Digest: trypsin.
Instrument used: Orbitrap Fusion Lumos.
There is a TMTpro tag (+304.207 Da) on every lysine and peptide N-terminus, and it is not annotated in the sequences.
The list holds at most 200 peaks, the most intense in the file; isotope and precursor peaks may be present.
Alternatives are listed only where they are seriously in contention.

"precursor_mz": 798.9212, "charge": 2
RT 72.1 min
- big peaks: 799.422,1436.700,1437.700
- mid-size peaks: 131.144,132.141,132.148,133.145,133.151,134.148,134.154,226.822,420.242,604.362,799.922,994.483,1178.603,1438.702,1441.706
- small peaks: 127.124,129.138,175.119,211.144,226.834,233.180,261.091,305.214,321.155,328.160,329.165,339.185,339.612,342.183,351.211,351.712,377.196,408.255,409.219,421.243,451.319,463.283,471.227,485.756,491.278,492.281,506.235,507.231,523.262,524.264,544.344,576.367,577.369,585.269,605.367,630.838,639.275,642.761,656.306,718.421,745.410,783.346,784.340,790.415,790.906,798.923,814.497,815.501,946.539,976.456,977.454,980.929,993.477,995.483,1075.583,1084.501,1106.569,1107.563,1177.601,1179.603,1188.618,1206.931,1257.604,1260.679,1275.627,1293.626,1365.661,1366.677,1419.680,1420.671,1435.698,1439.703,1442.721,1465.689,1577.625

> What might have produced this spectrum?
DALPLMENAYR [secure, 99%]

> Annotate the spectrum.
m/z 127.124: tag reporter
m/z 129.138: tag reporter
m/z 131.144: tag reporter
m/z 132.141: tag reporter
m/z 132.148: tag reporter
m/z 133.145: tag reporter
m/z 133.151: tag reporter
m/z 134.148: tag reporter
m/z 134.154: tag reporter
m/z 175.119: y(1)
m/z 305.214: cleaved tag
m/z 321.155: y(2)-NH3
m/z 342.183: int(PLM)
m/z 409.219: y(3)
m/z 420.242: b(1)
m/z 421.243: b(1) iso1
m/z 463.283: a(2)
m/z 471.227: int(PLME)
m/z 491.278: b(2)
m/z 492.281: b(2) iso1
m/z 506.235: y(4)-NH3
m/z 523.262: y(4)
m/z 524.264: y(4) iso1
m/z 576.367: a(3)
m/z 577.369: a(3) iso1
m/z 585.269: int(PLMEN)
m/z 604.362: b(3)
m/z 605.367: b(3) iso1
m/z 656.306: int(PLMENA)
m/z 783.346: y(6)
m/z 790.415: parent-NH3^2+
m/z 798.923: parent^2+
m/z 814.497: b(5)
m/z 815.501: b(5) iso1
m/z 976.456: y(8)-NH3
m/z 993.477: y(8)
m/z 1106.569: y(9)
m/z 1177.601: y(10)
m/z 1188.618: b(8)

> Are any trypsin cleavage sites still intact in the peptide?
The peptide contains none.

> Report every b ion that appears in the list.
b1, b2, b3, b5 and b8.

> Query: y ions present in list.
y1, y3, y4, y6, y8, y9 and y10.